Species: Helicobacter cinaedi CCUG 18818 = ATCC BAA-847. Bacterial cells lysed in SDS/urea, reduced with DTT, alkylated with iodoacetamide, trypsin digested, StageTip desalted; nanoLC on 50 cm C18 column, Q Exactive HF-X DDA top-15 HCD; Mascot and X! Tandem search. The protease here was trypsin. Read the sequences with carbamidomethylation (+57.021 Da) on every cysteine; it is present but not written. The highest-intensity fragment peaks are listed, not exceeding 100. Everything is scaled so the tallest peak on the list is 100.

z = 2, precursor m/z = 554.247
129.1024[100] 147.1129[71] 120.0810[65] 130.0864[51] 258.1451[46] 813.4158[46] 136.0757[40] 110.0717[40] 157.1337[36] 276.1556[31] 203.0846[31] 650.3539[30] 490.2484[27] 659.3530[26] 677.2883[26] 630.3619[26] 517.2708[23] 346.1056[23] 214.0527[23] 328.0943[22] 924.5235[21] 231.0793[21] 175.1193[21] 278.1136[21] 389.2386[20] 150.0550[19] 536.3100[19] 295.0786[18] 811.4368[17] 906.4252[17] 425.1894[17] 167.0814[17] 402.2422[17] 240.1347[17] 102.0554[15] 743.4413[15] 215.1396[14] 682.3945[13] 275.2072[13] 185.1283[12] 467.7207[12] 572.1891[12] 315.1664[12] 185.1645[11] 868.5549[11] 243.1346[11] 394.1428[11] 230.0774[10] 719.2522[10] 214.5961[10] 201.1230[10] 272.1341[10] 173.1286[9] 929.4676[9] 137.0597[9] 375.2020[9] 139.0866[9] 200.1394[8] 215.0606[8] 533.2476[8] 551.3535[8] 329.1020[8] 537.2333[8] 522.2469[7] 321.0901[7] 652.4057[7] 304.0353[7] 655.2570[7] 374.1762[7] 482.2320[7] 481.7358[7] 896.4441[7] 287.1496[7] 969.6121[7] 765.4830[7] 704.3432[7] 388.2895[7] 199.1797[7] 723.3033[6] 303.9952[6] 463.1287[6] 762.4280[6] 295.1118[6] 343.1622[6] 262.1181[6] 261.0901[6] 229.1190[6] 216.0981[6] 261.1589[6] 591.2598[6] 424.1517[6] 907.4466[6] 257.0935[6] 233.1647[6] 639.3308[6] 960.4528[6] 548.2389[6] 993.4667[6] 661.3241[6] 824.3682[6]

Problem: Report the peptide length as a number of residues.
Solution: Peptide length = 8 residues.

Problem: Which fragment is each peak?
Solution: 147.1129: y1, 276.1556: y2, 389.2386: y3, 536.3100: y4, 650.3539: y5, 813.4158: y6, 960.4528: y7, 295.0786: b2, 572.1891: b4, 719.2522: b5, 129.1024: y1-H2O, 130.0864: y1-NH3, 258.1451: y2-H2O, 231.0793: b2-CH4SO, 394.1428: b3-CH4SO, 655.2570: b5-CH4SO, 522.2469: prec-CH4SO^2, 375.2020: int(NFL), 102.0554: immonium E, 120.0810: immonium F, 136.0757: immonium Y

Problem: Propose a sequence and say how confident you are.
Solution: M(ox)M(ox)YNFLEK
Match confidence: almost certain

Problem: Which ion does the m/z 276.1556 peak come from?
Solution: m/z 276.1556 corresponds to y2, i.e. the last 2 residues (EK), charge 1+.

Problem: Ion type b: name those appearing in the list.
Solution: b2, b4 and b5.